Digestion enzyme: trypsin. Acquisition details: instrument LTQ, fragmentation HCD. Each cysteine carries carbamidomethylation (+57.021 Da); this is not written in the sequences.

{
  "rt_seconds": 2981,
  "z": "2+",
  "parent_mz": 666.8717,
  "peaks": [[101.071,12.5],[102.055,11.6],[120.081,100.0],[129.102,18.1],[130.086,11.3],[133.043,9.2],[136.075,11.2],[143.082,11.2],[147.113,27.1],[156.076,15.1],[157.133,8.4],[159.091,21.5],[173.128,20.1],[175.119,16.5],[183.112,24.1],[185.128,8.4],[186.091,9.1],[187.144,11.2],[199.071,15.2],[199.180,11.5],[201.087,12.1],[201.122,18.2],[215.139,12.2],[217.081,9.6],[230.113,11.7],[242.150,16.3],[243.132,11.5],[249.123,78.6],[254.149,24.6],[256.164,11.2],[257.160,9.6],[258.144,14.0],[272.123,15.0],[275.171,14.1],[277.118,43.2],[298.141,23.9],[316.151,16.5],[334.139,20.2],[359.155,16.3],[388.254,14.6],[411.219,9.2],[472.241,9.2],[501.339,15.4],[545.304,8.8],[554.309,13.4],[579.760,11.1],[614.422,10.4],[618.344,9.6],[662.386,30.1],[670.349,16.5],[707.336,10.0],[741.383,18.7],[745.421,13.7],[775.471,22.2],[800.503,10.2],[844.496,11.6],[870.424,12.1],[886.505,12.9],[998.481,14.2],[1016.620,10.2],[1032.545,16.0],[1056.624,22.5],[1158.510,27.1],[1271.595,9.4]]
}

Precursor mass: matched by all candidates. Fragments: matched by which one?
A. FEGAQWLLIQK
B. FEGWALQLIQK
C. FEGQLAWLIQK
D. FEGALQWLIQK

Answer: A

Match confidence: 99%
Peak identities:
101.071 immonium Q
102.055 immonium E
120.081 immonium F
129.102 y1-H2O
130.086 y1-NH3
147.113 y1
159.091 immonium W
249.123 a2
257.160 y2-H2O
258.144 y2-NH3
275.171 y2
277.118 b2
334.139 b3
388.254 y3
501.339 y4
614.422 y5
800.503 y6
1056.624 y9
Probable second peptide in the scan: ISAAEIAAICQEAGMHAVR [z=3] - y1 175.119, b2 201.122, b5 472.241, y6 670.349, y7 741.383, y8 870.424, y9 998.481, y10 1158.510, y11 1271.595